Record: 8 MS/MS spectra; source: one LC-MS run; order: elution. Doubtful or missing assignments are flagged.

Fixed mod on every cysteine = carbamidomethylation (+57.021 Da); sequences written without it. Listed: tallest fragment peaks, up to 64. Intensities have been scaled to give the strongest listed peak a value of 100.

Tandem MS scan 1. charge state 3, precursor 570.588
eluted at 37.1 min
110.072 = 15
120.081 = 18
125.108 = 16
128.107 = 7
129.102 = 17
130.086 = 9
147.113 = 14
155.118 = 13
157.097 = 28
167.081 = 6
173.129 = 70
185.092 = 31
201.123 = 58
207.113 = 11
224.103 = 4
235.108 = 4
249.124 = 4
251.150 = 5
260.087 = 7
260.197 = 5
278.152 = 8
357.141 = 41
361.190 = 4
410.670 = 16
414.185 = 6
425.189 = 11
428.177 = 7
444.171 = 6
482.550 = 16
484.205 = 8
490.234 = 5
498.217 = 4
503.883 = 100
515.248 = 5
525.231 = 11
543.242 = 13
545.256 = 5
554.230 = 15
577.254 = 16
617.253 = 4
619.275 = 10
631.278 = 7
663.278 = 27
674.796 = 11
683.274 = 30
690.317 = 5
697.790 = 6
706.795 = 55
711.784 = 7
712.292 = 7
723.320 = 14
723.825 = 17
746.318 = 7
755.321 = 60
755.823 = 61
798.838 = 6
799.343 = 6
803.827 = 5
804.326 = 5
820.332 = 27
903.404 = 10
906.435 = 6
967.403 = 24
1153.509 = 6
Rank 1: LSPSGDSVFHEEM(+15.99)MK
Est. probability: 90%
Other candidates: LSPSGDSVFHEEMM(+15.99)K (10%)
Fragment assignments (first sequence): y1 at 147.113 | y2 at 278.152 | y3 at 425.189 | y4 at 554.230 | y5 at 683.274 | y6 at 820.332 | y6^2+ at 410.670 | y7 at 967.403 | y7^2+ at 484.205 | y9 at 1153.509 | y9^2+ at 577.254 | y11^2+ at 663.278 | y12^2+ at 706.795 | y13^2+ at 755.321 | y13^3+ at 503.883 | y14^2+ at 798.838 | b2 at 201.123 | y1-H2O at 129.102 | y1-NH3 at 130.086 | y3-CH4SO at 361.190 | y4-CH4SO at 490.234 | y5-CH4SO at 619.275 | y7-CH4SO at 903.404 | y8-NH3^2+ at 525.231 | y9-CH4SO^2+ at 545.256 | y11-CH4SO^2+ at 631.278 | y12-CH4SO^2+ at 674.796 | y12-H2O^2+ at 697.790 | y13-CH4SO^2+ at 723.320 | y13-H2O^2+ at 746.318 | a2 at 173.129 | internal SP-CO at 157.097 | internal SP-H2O at 167.081 | internal SP at 185.092 | internal SGD at 260.087 | internal PSGD at 357.141 | internal PSGDS at 444.171 | internal PSGDSV at 543.242 | Imm-H at 110.072 | Imm-F at 120.081 | y13-CH4SO^2+ isotope at 723.825 | y13^2+ isotope at 755.823 | y14^2+ isotope at 799.343

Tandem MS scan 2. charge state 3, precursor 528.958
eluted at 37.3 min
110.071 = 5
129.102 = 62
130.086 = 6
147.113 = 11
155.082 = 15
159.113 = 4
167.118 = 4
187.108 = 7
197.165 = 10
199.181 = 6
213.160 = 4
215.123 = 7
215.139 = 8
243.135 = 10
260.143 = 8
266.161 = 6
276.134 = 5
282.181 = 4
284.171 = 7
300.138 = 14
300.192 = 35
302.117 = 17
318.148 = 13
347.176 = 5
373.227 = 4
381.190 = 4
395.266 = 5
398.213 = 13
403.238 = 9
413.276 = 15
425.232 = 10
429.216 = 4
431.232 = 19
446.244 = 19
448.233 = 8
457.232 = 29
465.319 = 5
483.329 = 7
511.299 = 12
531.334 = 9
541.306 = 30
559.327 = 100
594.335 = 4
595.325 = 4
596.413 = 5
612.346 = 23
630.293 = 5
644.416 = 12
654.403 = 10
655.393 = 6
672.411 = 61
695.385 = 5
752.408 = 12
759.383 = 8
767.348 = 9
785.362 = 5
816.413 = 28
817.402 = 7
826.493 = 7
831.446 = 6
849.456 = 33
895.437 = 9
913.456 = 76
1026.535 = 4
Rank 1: KMSVIIPGM(+15.99)TLNHK
Est. probability: 99%
Fragment assignments: y1 at 147.113 | y2 at 284.171 | y3 at 398.213 | y4 at 511.299 | y5 at 612.346 | y6 at 759.383 | y7 at 816.413 | y8 at 913.456 | y8^2+ at 457.232 | y9 at 1026.535 | b2 at 260.143 | b3 at 347.176 | b4 at 446.244 | b5 at 559.327 | b6 at 672.411 | b8 at 826.493 | b11^2+ at 594.335 | y1-H2O at 129.102 | y1-NH3 at 130.086 | y2-H2O at 266.161 | y3-NH3 at 381.190 | y5-NH3 at 595.325 | y6-CH4SO at 695.385 | y7-CH4SO at 752.408 | y8-CH4SO at 849.456 | y8-H2O at 895.437 | y8-CH4SO^2+ at 425.232 | y8-H2O^2+ at 448.233 | b4-NH3 at 429.216 | b6-H2O at 654.403 | b6-NH3 at 655.393 | a5 at 531.334 | a6 at 644.416 | internal PG at 155.082 | internal SV-CO at 159.113 | internal SV at 187.108 | internal VI at 213.160 | internal TL at 215.139 | internal SVI-H2O at 282.181 | internal MSV-H2O at 300.138 | internal SVI at 300.192 | internal PGM(+15.99) at 302.117 | internal MSV at 318.148 | internal SVII at 413.276 | internal MSVI at 431.232 | internal PGM(+15.99)TLN at 630.293 | Imm-H at 110.071

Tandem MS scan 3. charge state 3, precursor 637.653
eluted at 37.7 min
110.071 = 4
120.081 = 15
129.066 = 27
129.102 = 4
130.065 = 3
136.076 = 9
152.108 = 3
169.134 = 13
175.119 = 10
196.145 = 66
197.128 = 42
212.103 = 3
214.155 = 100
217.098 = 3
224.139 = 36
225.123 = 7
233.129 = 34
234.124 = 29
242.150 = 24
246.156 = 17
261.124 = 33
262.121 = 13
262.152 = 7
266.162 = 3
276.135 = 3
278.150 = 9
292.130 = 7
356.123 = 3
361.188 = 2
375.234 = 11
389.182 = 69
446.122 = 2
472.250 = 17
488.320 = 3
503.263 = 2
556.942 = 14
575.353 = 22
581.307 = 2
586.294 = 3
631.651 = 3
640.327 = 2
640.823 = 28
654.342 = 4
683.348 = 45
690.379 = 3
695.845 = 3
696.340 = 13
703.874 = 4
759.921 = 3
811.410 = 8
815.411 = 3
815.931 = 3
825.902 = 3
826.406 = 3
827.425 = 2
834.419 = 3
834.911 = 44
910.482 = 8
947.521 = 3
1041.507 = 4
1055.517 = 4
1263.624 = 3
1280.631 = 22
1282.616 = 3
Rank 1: QIPYQPQNNHDSLLSR via the M+1 peak
Est. probability: 90%
Fragment assignments: y1 at 175.119 | y2 at 262.152 | y3 at 375.234 | y4 at 488.320 | y5 at 575.353 | y6 at 690.379 | y7 at 827.425 | y9 at 1055.517 | y11 at 1280.631 | y11^2+ at 640.823 | y14^2+ at 834.911 | y14^3+ at 556.942 | b2 at 242.150 | y11-NH3 at 1263.624 | y12-H2O^2+ at 695.845 | y12-NH3^2+ at 696.340 | y14-H2O^2+ at 825.902 | y14-NH3^2+ at 826.406 | b2-H2O at 224.139 | b2-NH3 at 225.123 | a2 at 214.155 | parent-NH3^3+ at 631.651 | internal PY-CO at 233.129 | internal PY at 261.124 | internal YQ at 292.130 | internal PYQ at 389.182 | Imm-H at 110.071 | Imm-Y at 136.076

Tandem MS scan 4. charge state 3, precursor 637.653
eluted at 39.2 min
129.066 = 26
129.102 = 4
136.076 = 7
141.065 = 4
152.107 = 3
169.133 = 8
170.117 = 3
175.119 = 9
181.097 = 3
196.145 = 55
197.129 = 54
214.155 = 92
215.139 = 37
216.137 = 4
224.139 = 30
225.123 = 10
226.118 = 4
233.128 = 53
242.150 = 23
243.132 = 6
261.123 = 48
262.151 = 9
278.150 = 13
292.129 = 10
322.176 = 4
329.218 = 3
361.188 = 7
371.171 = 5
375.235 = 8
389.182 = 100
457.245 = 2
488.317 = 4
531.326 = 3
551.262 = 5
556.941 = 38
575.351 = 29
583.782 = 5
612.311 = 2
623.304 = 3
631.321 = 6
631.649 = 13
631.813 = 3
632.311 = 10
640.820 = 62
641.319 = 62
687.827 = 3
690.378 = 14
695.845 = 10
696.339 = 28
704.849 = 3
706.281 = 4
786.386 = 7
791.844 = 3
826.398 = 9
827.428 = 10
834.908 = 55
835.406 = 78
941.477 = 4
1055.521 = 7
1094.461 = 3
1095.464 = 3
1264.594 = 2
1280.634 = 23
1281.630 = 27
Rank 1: QIPYQPQNNHDSLLSR via the M+1 peak
Est. probability: 90%
Fragment assignments: y1 at 175.119 | y2 at 262.151 | y3 at 375.235 | y4 at 488.317 | y5 at 575.351 | y6 at 690.378 | y8 at 941.477 | y9 at 1055.521 | y11 at 1280.634 | y11^2+ at 640.820 | y12^2+ at 704.849 | y13^2+ at 786.386 | y14^2+ at 834.908 | y14^3+ at 556.941 | b2 at 242.150 | y10-NH3^2+ at 583.782 | y11-H2O^2+ at 631.813 | y11-NH3^2+ at 632.311 | y12-H2O^2+ at 695.845 | y12-NH3^2+ at 696.339 | y14-NH3^2+ at 826.398 | b2-H2O at 224.139 | b2-NH3 at 225.123 | b3-NH3 at 322.176 | b5-H2O at 612.311 | a2 at 214.155 | parent-H2O^3+ at 631.321 | parent-NH3^3+ at 631.649 | internal QP at 226.118 | internal PY-CO at 233.128 | internal PY at 261.123 | internal YQ at 292.129 | internal PYQ at 389.182 | Imm-Y at 136.076 | y11^2+ isotope at 641.319 | y14^2+ isotope at 835.406 | y11 isotope at 1281.630

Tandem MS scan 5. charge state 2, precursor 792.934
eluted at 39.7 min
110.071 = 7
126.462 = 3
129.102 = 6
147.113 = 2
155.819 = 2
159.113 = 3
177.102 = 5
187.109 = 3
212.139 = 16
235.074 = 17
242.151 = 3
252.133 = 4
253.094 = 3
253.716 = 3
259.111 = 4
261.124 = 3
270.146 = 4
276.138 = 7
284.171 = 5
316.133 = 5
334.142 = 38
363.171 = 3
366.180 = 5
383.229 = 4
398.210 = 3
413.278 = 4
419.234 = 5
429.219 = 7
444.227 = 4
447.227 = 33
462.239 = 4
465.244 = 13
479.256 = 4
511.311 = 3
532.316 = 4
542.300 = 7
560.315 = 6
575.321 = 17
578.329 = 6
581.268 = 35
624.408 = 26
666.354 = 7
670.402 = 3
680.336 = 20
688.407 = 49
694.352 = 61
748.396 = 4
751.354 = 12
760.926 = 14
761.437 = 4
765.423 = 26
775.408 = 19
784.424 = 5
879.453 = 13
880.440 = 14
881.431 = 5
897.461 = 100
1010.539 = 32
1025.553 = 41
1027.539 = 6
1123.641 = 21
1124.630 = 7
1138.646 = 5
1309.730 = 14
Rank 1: KM(+15.99)SVIIPGMTLNHK
Est. probability: 99%
Fragment assignments: y1 at 147.113 | y2 at 284.171 | y3 at 398.210 | y8 at 897.461 | y9 at 1010.539 | y10 at 1123.641 | y12 at 1309.730 | b2 at 276.138 | b3 at 363.171 | b4 at 462.239 | b5 at 575.321 | b6 at 688.407 | y1-H2O at 129.102 | y8-H2O at 879.453 | y8-NH3 at 880.440 | b2-CH4SO at 212.139 | b2-NH3 at 259.111 | b4-H2O at 444.227 | b6-CH4SO at 624.408 | b6-H2O at 670.402 | parent-NH3^2+ at 784.424 | internal M(+15.99)SV-H2O at 316.133 | internal M(+15.99)SV at 334.142 | internal SVII at 413.278 | internal M(+15.99)SVI at 447.227 | Imm-H at 110.071

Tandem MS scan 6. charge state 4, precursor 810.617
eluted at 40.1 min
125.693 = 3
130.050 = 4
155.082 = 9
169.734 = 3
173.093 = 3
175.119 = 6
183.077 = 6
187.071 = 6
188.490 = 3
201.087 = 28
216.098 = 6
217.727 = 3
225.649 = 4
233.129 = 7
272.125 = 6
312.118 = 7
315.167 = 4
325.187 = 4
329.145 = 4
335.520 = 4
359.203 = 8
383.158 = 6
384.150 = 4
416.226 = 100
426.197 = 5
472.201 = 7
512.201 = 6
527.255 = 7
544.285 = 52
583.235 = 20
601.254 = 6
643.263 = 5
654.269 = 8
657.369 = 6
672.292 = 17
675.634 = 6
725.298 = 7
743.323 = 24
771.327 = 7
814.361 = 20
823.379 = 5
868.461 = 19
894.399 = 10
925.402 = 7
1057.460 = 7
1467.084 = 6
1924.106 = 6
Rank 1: EAEAEAAAAGGEQEAQATAAAGEGDNGPGLQGPSR via the M+1 peak
Est. probability: 55%
Other candidates: EAEAEAAAAGGEQEAQATAAAGEGDN(+0.98)GPGLQGPSR (30%)
Fragment assignments (first sequence): y1 at 175.119 | y3 at 359.203 | y4 at 416.226 | y5 at 544.285 | y6 at 657.369 | y9 at 868.461 | b2 at 201.087 | b6 at 601.254 | b7 at 672.292 | b8 at 743.323 | b9 at 814.361 | b12 at 1057.460 | y5-NH3 at 527.255 | b2-H2O at 183.077 | b3-H2O at 312.118 | b4-H2O at 383.158 | b5-H2O at 512.201 | b6-H2O at 583.235 | b7-H2O at 654.269 | b8-H2O at 725.298 | a2 at 173.093 | internal GP at 155.082 | internal GE at 187.071 | internal AEA at 272.125 | internal ATAA at 315.167 | internal GPGL at 325.187 | internal QEA at 329.145 | internal DNGP at 384.150

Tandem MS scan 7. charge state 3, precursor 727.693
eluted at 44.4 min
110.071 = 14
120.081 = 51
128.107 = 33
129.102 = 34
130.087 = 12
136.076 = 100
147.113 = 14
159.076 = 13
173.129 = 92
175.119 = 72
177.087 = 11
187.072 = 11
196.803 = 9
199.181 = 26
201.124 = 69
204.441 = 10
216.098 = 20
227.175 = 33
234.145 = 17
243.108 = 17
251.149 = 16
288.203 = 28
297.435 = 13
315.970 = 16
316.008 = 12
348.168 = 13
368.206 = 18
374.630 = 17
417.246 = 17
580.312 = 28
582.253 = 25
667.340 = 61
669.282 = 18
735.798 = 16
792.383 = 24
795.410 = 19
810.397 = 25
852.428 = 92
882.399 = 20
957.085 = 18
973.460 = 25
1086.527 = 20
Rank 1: LHDETLTYLNQGQSYEIR via the M+1 peak
Est. probability: 90%
Fragment assignments: y1 at 175.119 | y2 at 288.203 | y3 at 417.246 | y4 at 580.312 | y5 at 667.340 | y6 at 795.410 | y7 at 852.428 | b2 at 251.149 | b7 at 810.397 | b8 at 973.460 | b9 at 1086.527 | b15^2+ at 882.399 | b3-H2O at 348.168 | b7-H2O at 792.383 | internal QS at 216.098 | internal NQ at 243.108 | Imm-H at 110.071 | Imm-Y at 136.076

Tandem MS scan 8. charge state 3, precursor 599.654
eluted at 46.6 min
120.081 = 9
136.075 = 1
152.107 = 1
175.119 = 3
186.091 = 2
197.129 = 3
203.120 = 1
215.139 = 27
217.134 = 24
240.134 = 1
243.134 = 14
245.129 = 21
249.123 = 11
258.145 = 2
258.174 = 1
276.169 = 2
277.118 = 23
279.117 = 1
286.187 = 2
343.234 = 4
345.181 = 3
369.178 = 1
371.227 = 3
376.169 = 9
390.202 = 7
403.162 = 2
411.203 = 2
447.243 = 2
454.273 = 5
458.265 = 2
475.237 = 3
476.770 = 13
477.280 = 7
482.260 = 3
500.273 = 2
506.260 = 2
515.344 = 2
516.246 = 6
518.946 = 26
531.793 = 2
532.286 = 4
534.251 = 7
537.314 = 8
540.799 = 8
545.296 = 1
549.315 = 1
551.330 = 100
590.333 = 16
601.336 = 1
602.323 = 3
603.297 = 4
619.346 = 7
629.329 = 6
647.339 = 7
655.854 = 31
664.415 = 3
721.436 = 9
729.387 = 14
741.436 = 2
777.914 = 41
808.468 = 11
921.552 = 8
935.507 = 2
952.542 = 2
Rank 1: LEPFMVQPNPEARLR
Est. probability: 99%
Fragment assignments: y1 at 175.119 | y4 at 515.344 | y4^2+ at 258.174 | y6 at 741.436 | y8^2+ at 476.770 | y9^2+ at 540.799 | y10^2+ at 590.333 | y11^2+ at 655.854 | y12^2+ at 729.387 | y13^2+ at 777.914 | y13^3+ at 518.946 | b2 at 243.134 | y8-NH3 at 935.507 | y9-H2O^2+ at 531.793 | y9-NH3^2+ at 532.286 | y11-NH3^2+ at 647.339 | a2 at 215.139 | internal PFM at 376.169 | internal PFMV at 475.237 | internal PFMVQ at 603.297 | Imm-F at 120.081

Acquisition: Sample origin: Homo sapiens. The digest was prepared with trypsin. Fragment ions were generated by HCD.